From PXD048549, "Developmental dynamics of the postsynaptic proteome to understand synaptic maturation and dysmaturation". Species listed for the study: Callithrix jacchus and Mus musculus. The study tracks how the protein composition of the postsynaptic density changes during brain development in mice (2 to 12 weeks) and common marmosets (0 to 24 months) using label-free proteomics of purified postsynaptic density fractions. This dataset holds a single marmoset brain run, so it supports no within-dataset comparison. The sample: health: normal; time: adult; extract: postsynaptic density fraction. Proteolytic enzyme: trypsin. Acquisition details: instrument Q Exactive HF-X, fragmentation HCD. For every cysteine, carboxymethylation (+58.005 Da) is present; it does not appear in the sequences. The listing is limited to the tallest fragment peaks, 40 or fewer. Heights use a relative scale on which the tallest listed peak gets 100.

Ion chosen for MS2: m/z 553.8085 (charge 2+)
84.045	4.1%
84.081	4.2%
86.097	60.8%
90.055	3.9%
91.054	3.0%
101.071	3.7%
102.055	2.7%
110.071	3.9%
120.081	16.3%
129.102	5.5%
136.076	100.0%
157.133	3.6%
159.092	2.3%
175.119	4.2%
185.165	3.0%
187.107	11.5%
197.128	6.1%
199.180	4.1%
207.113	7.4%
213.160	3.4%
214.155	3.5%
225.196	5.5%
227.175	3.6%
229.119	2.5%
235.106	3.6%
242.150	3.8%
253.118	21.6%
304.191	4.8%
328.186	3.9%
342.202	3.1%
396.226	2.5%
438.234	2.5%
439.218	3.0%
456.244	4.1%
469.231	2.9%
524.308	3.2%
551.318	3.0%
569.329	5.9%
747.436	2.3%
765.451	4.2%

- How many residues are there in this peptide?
  10 residues in total.

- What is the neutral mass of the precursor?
  1105.602 Da, which is the difference m/z − 1.00728 multiplied by 2.

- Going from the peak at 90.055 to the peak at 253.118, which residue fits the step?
  The residue matching the gap of 163.063 is tyrosine (Y), residue mass 163.063.

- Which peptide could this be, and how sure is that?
  QIVDILTAYA
Confidence: secure

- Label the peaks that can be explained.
  84.045 -> immonium Q-NH3, 86.097 -> immonium L/I, 90.055 -> y_1, 101.071 -> a_1, 136.076 -> immonium Y, 185.165 -> internal IV-CO, 199.180 -> internal IL-CO, 213.160 -> internal IV, 214.155 -> a_2, 227.175 -> internal IL, 229.119 -> internal DI, 235.106 -> y_2-H2O, 242.150 -> b_2, 253.118 -> y_2, 328.186 -> internal IVD, 342.202 -> internal DIL, 438.234 -> b_4-H2O, 439.218 -> b_4-NH3, 456.244 -> b_4, 551.318 -> b_5-H2O, 569.329 -> b_5, 765.451 -> b_7-H2O

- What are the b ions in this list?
  b2, b4 and b5.

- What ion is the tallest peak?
  m/z 136.076 = immonium Y; the immonium ion of tyrosine.